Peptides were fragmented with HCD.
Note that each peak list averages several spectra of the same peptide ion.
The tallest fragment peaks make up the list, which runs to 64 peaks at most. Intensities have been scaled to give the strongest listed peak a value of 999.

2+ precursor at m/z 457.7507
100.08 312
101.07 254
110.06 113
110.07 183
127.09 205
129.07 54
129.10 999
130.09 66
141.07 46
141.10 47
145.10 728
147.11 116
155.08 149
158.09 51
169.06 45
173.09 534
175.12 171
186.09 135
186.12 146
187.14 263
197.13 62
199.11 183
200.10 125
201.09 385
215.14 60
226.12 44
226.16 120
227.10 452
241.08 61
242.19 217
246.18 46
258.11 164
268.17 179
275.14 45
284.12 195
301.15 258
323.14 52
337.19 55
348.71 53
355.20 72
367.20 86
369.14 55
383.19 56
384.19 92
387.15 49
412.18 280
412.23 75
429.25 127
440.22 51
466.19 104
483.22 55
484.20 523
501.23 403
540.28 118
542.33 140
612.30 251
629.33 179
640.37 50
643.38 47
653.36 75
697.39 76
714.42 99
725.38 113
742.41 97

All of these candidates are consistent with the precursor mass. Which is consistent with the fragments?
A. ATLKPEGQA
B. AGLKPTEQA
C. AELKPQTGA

The answer is A, ATLKPEGQA. b and y ions matched: 7 for A, 3 for B and 2 for C.

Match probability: 99%
Annotation: 275.14 [y3], 501.23 [y5], 629.33 [y6], 742.41 [y7], 173.09 [b2], 640.37 [b6], 697.39 [b7], 200.10 [y2-H2O], 201.09 [y2-NH3], 258.11 [y3-NH3], 387.15 [y4-NH3], 483.22 [y5-H2O], 484.20 [y5-NH3], 612.30 [y6-NH3], 725.38 [y7-NH3], 155.08 [b2-H2O], 268.17 [b3-H2O], 145.10 [a2], 284.12 [internal PEG], 337.19 [internal KPE-H2O], 355.20 [internal KPE], 412.18 [internal PEGQ], 412.23 [internal KPEG], 101.07 [imm. Q]